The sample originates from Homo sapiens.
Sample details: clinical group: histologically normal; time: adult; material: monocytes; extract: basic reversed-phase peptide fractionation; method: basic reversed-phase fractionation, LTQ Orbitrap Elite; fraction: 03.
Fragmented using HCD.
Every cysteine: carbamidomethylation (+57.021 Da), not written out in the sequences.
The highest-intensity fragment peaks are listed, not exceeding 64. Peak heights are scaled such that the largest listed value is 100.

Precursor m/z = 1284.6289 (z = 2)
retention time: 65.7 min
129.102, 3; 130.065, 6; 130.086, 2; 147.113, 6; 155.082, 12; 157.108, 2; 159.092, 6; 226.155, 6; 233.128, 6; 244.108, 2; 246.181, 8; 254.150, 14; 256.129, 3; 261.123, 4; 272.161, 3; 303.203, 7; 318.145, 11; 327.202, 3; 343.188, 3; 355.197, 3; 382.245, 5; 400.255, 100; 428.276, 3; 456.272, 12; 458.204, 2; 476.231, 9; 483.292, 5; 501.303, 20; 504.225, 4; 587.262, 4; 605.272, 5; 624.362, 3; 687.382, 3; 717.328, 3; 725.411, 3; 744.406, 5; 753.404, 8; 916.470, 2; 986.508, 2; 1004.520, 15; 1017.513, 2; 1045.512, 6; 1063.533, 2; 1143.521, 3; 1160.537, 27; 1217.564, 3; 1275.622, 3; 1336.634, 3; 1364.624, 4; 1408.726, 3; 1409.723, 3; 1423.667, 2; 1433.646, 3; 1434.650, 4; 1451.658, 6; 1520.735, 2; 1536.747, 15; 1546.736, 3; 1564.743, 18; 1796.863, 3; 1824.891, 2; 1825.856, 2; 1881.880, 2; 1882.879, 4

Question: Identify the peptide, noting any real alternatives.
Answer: RWLPAEYEDGFSLPYGWTPGVK, 99%

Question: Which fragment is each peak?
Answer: y4 400.255, b9 1160.537, y5 501.303, b13 1564.743, a13 1536.747, y9 1004.520, internal PGV 254.150, b3 456.272, internal PG 155.082, internal PYG 318.145, y2 246.181, b6 753.404, y3 303.203, internal PY-CO 233.128, y1 147.113, b12 1451.658, Imm-W 159.092, b8 1045.512, y7 744.406, internal PYGWT 605.272, y5-H2O 483.292, y4-H2O 382.245, internal PY 261.123, b12-H2O isotope 1434.650, b11 1364.624, b16 isotope 1882.879, internal PYGW 504.225, a11 1336.634, b2 343.188, a3 428.276, y13 isotope 1409.723, internal TPGV 355.197, y13 1408.726, y6 687.382, b12-H2O 1433.646, y1-H2O 129.102, b10 1217.564, internal TPG 256.129, prec-H2O²⁺ 1275.622, b12-H2O²⁺ 717.328, b13-H2O 1546.736, a6 725.411, b5 624.362, b16 1881.880, y1-NH3 130.086, a12 1423.667, b7 916.470, y9-H2O 986.508, internal GW 244.108, a8 1017.513